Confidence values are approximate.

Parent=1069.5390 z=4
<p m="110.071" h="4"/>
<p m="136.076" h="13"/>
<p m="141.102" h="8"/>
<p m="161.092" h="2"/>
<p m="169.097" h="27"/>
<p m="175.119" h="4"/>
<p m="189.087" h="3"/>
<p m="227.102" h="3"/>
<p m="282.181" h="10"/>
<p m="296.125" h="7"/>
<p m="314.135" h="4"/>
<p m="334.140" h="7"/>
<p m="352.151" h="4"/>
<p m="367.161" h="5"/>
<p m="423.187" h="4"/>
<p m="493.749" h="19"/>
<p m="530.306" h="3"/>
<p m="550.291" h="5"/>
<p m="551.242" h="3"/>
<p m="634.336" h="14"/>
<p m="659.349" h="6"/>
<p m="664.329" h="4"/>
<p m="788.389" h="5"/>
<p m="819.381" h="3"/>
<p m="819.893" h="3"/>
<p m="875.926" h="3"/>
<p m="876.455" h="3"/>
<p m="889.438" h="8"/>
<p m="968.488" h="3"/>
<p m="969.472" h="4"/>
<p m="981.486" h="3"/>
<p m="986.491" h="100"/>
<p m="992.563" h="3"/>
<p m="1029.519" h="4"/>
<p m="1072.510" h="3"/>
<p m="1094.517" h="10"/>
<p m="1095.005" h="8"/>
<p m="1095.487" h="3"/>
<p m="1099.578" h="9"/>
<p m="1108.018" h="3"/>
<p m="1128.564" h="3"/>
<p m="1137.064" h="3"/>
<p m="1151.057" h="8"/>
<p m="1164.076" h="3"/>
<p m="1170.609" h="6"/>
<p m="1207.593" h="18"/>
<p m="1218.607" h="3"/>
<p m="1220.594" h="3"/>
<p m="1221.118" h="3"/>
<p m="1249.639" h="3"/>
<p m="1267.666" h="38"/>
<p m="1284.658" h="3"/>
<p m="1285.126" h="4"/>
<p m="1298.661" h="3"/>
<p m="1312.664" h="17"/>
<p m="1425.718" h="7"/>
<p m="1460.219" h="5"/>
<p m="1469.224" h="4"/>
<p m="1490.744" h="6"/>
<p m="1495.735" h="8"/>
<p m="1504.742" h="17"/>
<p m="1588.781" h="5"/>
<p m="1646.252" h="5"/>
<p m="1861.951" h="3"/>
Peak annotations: 175.119 is y1 +R, 530.306 is y4 +QVQ, 659.349 is y5 +E, 788.389 is y6 +E, 889.438 is y7 +T, 986.491 is y8 +P, 493.749 is y8 2+, 1099.578 is y9 +L, 550.291 is y9 2+, 1170.609 is y10 +A, 1267.666 is y11 +P, 634.336 is y11 2+, 1425.718 is y13 +SA, 1861.951 is y17, 189.087 is b2 +TS, 352.151 is b3 +Y, 423.187 is b4 +A, 551.242 is b5 +Q, 664.329 is b6 +L, 1094.517 is b19 2+, 1151.057 is b20 2+ +L, 1207.593 is b21 2+ +L, 1312.664 is b23 2+ +PL, 1469.224 is b26 2+ +PES, 1504.742 is b27 2+ +A, 1588.781 is b29 2+ +PA, 968.488 is y8-H2O, 969.472 is y8-NH3, 1249.639 is y11-H2O, 334.140 is b3-H2O, 1460.219 is b26-H2O 2+, 1495.735 is b27-H2O 2+, 161.092 is a2, 141.102 is int. AP-CO, 169.097 is int. AP, 227.102 is int. PE, 282.181 is int. PAL, 296.125 is int. PES-H2O, 314.135 is int. PES, 110.071 is Imm-H, 136.076 is Imm-Y
Shortlist:
  TSYAQLLEEC[Carbamidomethyl]PRDETSGLHLLPLPESAPALPTEEQVQR - very strong
Bonds covered: 20 of 37
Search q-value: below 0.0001
Protein: Epiplakin (EPPK1, P58107)
Protein's organism: Homo sapiens

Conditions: The origin of the sample is Homo sapiens. Conditions of this sample: material: integrin adhesion complexes from keratinocytes; time: 72 h culture; extract: DTBP-crosslinked integrin adhesion complex isolation, in-gel trypsin digestion. Cleaved with trypsin. The spectra were recorded on Q Exactive HF.